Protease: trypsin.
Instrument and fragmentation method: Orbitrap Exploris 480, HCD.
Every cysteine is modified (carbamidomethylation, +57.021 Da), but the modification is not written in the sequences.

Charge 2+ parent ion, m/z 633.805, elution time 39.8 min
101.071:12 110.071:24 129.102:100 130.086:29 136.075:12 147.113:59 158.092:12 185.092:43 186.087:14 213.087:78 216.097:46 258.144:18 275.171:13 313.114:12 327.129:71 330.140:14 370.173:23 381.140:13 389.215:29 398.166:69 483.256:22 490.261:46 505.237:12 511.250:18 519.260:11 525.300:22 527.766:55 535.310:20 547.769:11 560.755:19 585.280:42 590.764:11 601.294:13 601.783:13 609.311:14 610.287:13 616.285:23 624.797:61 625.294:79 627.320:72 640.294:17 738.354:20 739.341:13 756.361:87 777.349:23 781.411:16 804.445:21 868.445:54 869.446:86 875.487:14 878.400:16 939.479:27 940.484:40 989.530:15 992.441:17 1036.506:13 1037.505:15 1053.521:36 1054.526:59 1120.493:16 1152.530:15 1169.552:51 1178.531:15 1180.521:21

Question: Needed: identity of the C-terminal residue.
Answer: K, that is, lysine.

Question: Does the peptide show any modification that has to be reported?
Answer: No modification to report.

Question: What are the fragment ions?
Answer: y1 +K (147.113), y2 +Q (275.171), y3 +N (389.215), y4 +T (490.261), y5 +H (627.320), y6 +E (756.361), y7 +L (869.446), y8 +A (940.484), y9 +N (1054.526), y9^2 (527.766), y10 +D (1169.552), y10^2 (585.280), b2 +PD (213.087), b3 +N (327.129), b4 +A (398.166), b5 +L (511.250), b6 +E (640.294), b7 +H (777.349), b8 +T (878.400), b9 +N (992.441), b10 +Q (1120.493), b10^2 (560.755), y1-H2O (129.102), y1-NH3 (130.086), y2-NH3 (258.144), y5-H2O (609.311), y6-H2O (738.354), y6-NH3 (739.341), y6-NH3^2 (370.173), y9-H2O (1036.506), y9-NH3 (1037.505), y10-NH3 (1152.530), b4-NH3 (381.140), a2 (185.092), a5 (483.256), precursor-H2O^2 (624.797), precursor-NH3^2 (625.294), int NA-CO (158.092), int NA (186.087), int TN (216.097), immonium Q (101.071), immonium H (110.071)

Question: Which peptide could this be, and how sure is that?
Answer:
- PDNALEHTNQK (0.99)

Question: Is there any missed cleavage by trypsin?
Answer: There are none.

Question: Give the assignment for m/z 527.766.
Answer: That's y9^2 at m/z 527.766, in other words the last 9 residues (NALEHTNQK), charge 2+.